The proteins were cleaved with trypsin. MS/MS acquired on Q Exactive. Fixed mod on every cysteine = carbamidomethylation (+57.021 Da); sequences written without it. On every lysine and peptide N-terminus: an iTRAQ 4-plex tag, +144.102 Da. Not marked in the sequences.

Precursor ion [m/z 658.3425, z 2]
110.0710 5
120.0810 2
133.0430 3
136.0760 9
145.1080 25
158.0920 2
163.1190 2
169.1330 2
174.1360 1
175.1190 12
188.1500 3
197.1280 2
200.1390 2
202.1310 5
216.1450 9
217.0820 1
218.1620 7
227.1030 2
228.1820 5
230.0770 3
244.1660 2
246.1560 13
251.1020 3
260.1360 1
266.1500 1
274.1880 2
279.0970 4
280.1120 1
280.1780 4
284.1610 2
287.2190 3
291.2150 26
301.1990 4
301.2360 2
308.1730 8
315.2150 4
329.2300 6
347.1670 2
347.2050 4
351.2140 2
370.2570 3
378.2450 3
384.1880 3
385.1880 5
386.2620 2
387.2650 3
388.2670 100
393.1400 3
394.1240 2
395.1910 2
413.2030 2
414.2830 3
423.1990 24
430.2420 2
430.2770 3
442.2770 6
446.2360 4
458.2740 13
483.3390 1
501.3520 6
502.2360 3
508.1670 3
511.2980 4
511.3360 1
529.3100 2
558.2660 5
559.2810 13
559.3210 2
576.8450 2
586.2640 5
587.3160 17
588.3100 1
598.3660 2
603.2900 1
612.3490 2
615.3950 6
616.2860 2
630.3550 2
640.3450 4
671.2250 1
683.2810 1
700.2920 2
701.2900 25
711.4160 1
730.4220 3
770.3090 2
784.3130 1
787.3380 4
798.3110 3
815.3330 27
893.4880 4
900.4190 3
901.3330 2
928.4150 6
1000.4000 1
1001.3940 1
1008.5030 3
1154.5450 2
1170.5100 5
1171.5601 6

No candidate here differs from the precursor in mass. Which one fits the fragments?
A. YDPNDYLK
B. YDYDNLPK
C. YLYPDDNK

Answer B: YDYDNLPK. Ion types: b and y; matched: 5 for A, 13 for B and 3 for C.

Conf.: almost certain, 99%
Annotated peaks:
  136.0760 immonium Y
  145.1080 cleaved tag
  230.0770 internal DN
  251.1020 internal DY-CO
  274.1880 y1-NH3+
  279.0970 internal DY
  280.1780 a1+
  291.2150 y1+
  308.1730 b1+
  370.2570 y2-H2O+
  388.2670 y2+
  393.1400 internal YDN
  394.1240 internal DYD
  423.1990 b2+
  483.3390 y3-H2O+
  501.3520 y3+
  508.1670 internal DYDN
  558.2660 a3+
  586.2640 b3+
  598.3660 y4-NH3+
  615.3950 y4+
  683.2810 b4-H2O+
  701.2900 b4+
  730.4220 y5+
  787.3380 a5+
  798.3110 b5-NH3+
  815.3330 b5+
  893.4880 y6+
  900.4190 a6+
  928.4150 b6+
  1008.5030 y7+